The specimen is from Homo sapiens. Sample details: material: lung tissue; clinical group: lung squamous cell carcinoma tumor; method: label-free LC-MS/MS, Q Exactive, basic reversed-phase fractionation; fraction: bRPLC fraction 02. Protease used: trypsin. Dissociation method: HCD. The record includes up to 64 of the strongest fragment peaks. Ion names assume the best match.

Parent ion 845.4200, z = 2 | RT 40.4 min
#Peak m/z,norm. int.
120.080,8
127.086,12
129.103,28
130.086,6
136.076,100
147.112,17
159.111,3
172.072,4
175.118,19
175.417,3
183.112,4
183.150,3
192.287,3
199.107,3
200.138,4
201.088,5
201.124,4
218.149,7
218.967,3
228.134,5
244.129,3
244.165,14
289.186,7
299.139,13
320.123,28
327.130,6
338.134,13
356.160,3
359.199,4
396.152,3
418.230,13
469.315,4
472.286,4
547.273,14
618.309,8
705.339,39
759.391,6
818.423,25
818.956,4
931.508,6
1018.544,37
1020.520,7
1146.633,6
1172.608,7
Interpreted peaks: Imm-Y = 136.076 | y7 = 705.339 | y10 = 1018.544 | y1-H2O = 129.103 | y8 = 818.423 | y1 = 147.112 | y5 = 547.273 | y4 = 418.230 | y6 = 618.309 | y3 = 289.186 | y2 = 218.149 | y9 = 931.508 | y1-NH3 = 130.086 | y11 = 1146.633 | int(AE) = 201.088 | y2-NH3 = 201.124 | y2-H2O = 200.138
Top candidate: [+43.0058]-SSYYKSLLSAEEAAK (confidence 95%)
Mods: carbamylation on the N-terminus; Source protein: Staphylococcal nuclease domain-containing protein 1 (SND1, Q7KZF4); Protein positions: 637-651; Organism: Homo sapiens; Precursor neutral mass: 1688.825 Da; Residues whose order the peaks leave open: S1-Y4